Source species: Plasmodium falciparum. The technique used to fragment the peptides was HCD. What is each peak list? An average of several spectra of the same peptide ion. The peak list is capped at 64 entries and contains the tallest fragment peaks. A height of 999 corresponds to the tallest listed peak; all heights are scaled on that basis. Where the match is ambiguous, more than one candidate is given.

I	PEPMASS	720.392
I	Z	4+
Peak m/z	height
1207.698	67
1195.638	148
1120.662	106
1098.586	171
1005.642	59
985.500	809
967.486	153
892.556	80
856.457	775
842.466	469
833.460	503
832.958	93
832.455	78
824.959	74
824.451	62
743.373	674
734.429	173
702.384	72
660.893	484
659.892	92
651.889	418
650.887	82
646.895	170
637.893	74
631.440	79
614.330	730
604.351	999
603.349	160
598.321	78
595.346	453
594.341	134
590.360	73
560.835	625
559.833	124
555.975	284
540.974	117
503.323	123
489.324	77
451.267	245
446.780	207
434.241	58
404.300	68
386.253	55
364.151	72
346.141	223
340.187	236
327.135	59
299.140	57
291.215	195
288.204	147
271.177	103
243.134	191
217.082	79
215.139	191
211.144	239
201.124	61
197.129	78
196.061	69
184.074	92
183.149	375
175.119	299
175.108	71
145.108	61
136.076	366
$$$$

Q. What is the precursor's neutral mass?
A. 2877.539 Da, calculated as (m/z − 1.00728) × 4.

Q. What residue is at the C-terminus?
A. R, that is, arginine.

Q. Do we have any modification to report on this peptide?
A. Yes, list an iTRAQ 4-plex tag on the N-terminus and an iTRAQ 4-plex tag on K3.

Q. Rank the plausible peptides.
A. (+144.10)-TIK(+144.10)FNIDSLFTDPLELEYYLR
Match probability: 0.99

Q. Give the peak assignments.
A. 136.076 imm(Y) | 145.108 cleaved tag | 175.119 y1 | 183.149 internal PL-CO | 201.124 internal SL | 211.144 internal PL | 215.139 internal LE-CO | 217.082 internal TD | 243.134 internal LE | 271.177 y2-NH3 | 288.204 y2 | 299.140 internal YY-CO | 327.135 internal YY | 340.187 internal PLE | 346.141 internal FTD-H2O | 364.151 internal FTD | 434.241 y3-NH3 | 446.780 b5^2 | 451.267 y3 | 503.323 b6^2 | 560.835 b7^2 | 595.346 b8-H2O^2 | 598.321 y9^2 | 604.351 b8^2 | 614.330 y4 | 631.440 b3 | 651.889 b9-H2O^2 | 660.893 b9^2 | 734.429 b10^2 | 743.373 y5 | 833.460 b12-H2O^2 | 842.466 b12^2 | 856.457 y6 | 892.556 b5 | 967.486 y7-H2O | 985.500 y7 | 1005.642 b6 | 1098.586 y8 | 1120.662 b7 | 1195.638 y9 | 1207.698 b8

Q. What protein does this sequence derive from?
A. Merozoite surface protein 1 (MSP1, Q8I0U8), residues 375 to 395.

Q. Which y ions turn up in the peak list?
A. y1, y2, y3, y4, y5, y6, y7, y8 and y9.

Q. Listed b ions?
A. b3, b5, b6, b7, b8, b9, b10 and b12.

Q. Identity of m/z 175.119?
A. m/z 175.119 is y1: the last residue (R), charge 1+.